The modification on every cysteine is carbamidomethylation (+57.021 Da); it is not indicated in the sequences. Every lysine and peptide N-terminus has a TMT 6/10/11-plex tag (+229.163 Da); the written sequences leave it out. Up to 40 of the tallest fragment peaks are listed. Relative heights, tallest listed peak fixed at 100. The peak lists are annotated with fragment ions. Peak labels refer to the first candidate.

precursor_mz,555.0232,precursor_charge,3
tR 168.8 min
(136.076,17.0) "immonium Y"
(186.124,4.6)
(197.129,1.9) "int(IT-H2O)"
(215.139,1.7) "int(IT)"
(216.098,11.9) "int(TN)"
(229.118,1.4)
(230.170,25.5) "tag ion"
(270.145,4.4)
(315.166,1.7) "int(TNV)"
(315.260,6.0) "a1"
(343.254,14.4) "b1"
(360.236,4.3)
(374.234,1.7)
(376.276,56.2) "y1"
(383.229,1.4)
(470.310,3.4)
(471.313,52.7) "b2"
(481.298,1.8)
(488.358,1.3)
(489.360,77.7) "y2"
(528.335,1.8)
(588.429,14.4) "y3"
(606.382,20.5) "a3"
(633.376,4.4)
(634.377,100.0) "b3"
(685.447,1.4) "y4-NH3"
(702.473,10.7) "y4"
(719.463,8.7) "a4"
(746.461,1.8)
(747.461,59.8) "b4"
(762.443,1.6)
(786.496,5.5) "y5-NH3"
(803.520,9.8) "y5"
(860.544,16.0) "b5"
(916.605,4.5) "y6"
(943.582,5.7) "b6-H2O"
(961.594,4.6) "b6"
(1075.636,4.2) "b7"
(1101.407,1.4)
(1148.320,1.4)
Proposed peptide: LQYIITNVLK (confidence 0.99)
PTMs: only the fixed ones
Molecular formula: C73[13C]8H137N15[15N]2O19
Mass error: -0.5 ppm
Backbone bonds with an ion: 9 of 9
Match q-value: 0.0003
Protein's organism: Homo sapiens
Neutral mass: 1662.048 Da
Order not shown by the fragments: none

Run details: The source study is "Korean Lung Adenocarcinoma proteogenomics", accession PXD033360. The sample originates from Homo sapiens. Recorded for this sample: material: lung tissue; clinical group: never-smoker lung adenocarcinoma without EGFR or ALK alteration; extract: tryptic peptides, high-pH reversed-phase fraction, global proteome; fraction: 10. The digest was prepared with trypsin. The peptide ions were fragmented by HCD; the mass spectrometer was Q Exactive.